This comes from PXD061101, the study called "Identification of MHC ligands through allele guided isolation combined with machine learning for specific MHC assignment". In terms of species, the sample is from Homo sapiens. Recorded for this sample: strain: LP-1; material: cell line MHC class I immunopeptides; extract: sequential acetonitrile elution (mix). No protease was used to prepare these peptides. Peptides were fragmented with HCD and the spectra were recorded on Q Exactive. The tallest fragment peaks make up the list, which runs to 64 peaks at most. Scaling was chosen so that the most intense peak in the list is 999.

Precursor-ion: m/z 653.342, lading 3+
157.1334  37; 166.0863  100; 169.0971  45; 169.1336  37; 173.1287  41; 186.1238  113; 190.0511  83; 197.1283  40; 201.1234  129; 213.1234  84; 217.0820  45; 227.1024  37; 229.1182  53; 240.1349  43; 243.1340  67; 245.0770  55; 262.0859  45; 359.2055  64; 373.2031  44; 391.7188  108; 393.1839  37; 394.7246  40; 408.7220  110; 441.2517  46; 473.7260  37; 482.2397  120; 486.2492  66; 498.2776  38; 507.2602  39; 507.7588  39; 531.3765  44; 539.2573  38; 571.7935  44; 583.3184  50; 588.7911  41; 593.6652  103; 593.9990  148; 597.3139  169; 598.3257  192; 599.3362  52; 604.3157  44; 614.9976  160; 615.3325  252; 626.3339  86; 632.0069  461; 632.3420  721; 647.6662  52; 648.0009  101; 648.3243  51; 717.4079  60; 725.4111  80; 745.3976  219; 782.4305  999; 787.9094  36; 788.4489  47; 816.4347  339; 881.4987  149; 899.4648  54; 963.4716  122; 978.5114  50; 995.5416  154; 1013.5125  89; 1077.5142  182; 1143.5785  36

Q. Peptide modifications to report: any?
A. Affirmative: oxidation on M8.

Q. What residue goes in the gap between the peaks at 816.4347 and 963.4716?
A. Observed difference: 147.0369. Matching residue: methionine (M) with oxidation. Residue mass: 147.0354.

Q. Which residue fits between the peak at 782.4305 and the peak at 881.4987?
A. That is a gap of 99.0682, so it matches valine (V) (residue mass 99.0684).

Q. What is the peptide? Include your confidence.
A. DLRVNFAM[Oxidation]NVGKARGFF, near certain

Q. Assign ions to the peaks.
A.
mz,ion
166.0863,y1
597.3139,y5
725.4111,y6
782.4305,y7
391.7188,y7²⁺
881.4987,y8
441.2517,y8²⁺
995.5416,y9
498.2776,y9²⁺
571.7935,y10²⁺
614.9976,y16³⁺
229.1182,b2
598.3257,b5
745.3976,b6
373.2031,b6²⁺
816.4347,b7
408.7220,b7²⁺
963.4716,b8
482.2397,b8²⁺
1077.5142,b9
539.2573,b9²⁺
588.7911,b10²⁺
978.5114,y9-NH3
473.7260,b8-NH3²⁺
1013.5125,b9-CH4SO
201.1234,a2
717.4079,a6
632.0069,p-CH4SO³⁺
647.6662,p-NH3³⁺
186.1238,internal GK
262.0859,internal M[Oxidation]N
615.3325,y16³⁺ isotope
632.3420,p-CH4SO³⁺ isotope
648.0009,p-NH3³⁺ isotope